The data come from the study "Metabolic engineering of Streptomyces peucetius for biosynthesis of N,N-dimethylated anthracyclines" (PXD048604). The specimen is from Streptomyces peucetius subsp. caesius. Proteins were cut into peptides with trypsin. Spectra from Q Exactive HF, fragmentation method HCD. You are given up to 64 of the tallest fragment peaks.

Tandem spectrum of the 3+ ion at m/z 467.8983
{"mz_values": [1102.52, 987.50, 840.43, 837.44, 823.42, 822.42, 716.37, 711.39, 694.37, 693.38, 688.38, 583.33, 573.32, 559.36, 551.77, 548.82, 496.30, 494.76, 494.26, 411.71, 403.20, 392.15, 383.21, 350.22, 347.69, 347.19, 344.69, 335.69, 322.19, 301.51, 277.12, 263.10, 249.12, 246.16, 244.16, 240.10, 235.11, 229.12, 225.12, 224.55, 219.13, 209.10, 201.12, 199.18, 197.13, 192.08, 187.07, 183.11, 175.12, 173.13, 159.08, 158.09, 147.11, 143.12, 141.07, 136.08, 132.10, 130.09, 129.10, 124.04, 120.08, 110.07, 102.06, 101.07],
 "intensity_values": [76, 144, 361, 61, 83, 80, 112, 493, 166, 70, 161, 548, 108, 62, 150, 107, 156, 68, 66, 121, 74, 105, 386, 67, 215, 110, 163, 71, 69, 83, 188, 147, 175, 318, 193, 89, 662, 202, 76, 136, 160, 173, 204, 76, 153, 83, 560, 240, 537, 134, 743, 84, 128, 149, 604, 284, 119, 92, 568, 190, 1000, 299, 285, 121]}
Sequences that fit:
1. GELDFEQSLHAR (99%)
Explained intensity: 70%; Protein: phosphoserine phosphatase (serB, A0ABY6I331); Residues: 226-237; Observed mass: 1400.673 Da; Residues whose order the peaks leave open: G1-E2
Fragment assignments:
y1	175.12
y2	246.16
y3	383.21
y4	496.30
y5	583.33
y6	711.39
y7	840.43
y8	987.50
y8²⁺	494.26
y9	1102.52
y9²⁺	551.77
b2	187.07
y1-NH3	158.09
y6-H2O	693.38
y6-NH3	694.37
y6-H2O²⁺	347.19
y6-NH3²⁺	347.69
y7-H2O	822.42
y7-H2O²⁺	411.71
a2	159.08
internal-SL-CO	173.13
internal-SL-H2O	183.11
internal-SL	201.12
internal-HA	209.10
internal-LD	229.12
internal-DF-CO	235.11
internal-FE-CO	249.12
internal-DF	263.10
internal-FE	277.12
internal-LHA	322.19
internal-DFE	392.15
imm(Q)	101.07
imm(E)	102.06
imm(H)	110.07
imm(F)	120.08
y8²⁺+i	494.76
y7-H2O+i	823.42